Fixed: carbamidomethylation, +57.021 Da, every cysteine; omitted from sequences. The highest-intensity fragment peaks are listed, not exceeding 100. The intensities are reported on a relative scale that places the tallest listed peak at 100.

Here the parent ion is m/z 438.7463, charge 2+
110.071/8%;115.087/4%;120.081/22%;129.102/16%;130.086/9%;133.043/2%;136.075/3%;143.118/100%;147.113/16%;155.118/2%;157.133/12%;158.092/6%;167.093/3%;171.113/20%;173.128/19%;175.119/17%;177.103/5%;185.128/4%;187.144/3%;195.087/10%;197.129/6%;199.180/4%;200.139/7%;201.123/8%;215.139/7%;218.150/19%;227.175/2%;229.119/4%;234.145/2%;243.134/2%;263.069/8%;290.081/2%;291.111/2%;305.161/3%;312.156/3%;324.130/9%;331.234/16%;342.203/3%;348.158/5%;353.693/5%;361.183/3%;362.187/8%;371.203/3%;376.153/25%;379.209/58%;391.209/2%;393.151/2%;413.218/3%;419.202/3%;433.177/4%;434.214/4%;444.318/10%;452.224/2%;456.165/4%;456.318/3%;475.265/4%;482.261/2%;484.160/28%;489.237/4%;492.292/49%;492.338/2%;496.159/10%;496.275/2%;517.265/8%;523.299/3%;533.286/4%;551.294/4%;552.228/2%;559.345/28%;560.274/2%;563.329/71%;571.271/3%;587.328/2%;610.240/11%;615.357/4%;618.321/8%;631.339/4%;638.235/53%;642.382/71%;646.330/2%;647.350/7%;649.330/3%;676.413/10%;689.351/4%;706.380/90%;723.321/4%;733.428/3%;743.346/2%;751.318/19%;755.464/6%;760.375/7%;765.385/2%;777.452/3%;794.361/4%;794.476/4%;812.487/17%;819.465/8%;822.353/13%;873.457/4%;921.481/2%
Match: GLM(+15.99)DIIAK, 99%
Modified residues: oxidation on M3 | Elemental formula: C38H69N9O12S | Error: -0.7 ppm | Intensity explained: 42% | Bond coverage: 7 of 7 | Measured neutral mass: 875.478 Da
Labelled peaks: y1-H2O 129.102; y1-NH3 130.086; a2 143.118; y1 147.113; b2 171.113; y2-H2O 200.139; y2-NH3 201.123; y2 218.150; y3 331.234; internal-DII 342.203; y6++ 353.693; internal-LM(+15.99)D 376.153; b4 433.177; y4 444.318; b5-CH4SO 482.261; internal-LM(+15.99)DI 489.237; y5 559.345; y6-CH4SO 642.382; y6-NH3 689.351; y6 706.380; y7-CH4SO 755.464; y7 819.465

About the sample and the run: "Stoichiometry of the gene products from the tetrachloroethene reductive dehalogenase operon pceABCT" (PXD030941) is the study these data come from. The peptides come from proteins digested with trypsin. Instrument: Orbitrap Exploris 480.